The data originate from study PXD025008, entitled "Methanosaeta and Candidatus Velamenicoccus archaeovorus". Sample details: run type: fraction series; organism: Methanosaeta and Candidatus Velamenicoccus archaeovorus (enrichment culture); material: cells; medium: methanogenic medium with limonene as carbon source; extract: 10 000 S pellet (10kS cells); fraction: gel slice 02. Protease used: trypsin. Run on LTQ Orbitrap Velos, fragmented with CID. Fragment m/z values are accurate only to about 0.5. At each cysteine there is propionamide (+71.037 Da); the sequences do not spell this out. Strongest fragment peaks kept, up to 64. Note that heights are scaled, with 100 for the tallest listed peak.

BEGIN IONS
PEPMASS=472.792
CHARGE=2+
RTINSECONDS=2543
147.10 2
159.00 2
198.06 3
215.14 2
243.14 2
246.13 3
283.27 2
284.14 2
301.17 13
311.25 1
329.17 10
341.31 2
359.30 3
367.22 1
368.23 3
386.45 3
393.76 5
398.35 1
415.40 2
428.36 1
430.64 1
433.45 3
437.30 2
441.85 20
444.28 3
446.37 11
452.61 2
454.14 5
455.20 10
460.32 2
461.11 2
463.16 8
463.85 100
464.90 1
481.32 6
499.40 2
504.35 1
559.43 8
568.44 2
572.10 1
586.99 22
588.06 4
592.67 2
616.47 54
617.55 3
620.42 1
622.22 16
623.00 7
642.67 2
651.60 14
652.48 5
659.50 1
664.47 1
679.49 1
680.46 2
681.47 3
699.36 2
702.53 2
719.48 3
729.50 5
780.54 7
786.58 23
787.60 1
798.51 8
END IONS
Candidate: GTGLGLSLVK
Est. probability: 65%
Also possible: GTGLGLSIVK - 30%
Mass alone cannot separate the I and L versions.
Observed mass: 943.569 Da
Ion assignments (first sequence): b2 = 159.00, b3-H2O = 198.06, y2 = 246.13, a4 = 301.17, b4 = 329.17, y3-H2O = 341.31, y3 = 359.30, b5-H2O = 368.23, y8²⁺ = 393.76, y9²⁺ = 444.28, y4 = 446.37, precursor-H2O²⁺ = 463.85, b6-H2O = 481.32, b6 = 499.40, y5 = 559.43, y6 = 616.47, y6 13C = 617.55, b8-H2O = 681.47, y7 = 729.50, b9-H2O = 780.54, y8 = 786.58, y8 13C = 787.60, b9 = 798.51